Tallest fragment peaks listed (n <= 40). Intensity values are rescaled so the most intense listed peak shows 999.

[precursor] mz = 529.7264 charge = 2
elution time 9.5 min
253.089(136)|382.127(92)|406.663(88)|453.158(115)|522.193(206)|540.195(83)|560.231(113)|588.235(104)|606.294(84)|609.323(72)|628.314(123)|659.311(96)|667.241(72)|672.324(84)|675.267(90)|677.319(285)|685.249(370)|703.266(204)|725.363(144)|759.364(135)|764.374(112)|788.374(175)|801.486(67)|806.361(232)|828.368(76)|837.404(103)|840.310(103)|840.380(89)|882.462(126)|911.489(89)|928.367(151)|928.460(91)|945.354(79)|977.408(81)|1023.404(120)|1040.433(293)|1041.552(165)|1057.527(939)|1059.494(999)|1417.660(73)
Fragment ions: 685.249 -> b6-H2O, 677.319 -> y6, 806.361 -> y7, 522.193 -> b5-H2O, 703.266 -> b6, 788.374 -> y7-H2O, 253.089 -> b2, 453.158 -> b4, 840.310 -> b7, 659.311 -> y6-H2O, 382.127 -> b3, 675.267 -> a6, 606.294 -> y5, 540.195 -> b5
Interpretation: DHEASYHSL
Estimated confidence: firm
Modified residues: none
Formula: C45H63N13O17
Explained intensity: 33%
Protein's organism: Homo sapiens

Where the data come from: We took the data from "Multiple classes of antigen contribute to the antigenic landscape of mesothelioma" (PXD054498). Species sampled: Homo sapiens. The spectra come from peptides that were not subjected to protease digestion. Spectra from Bruker Daltonics timsTOF series.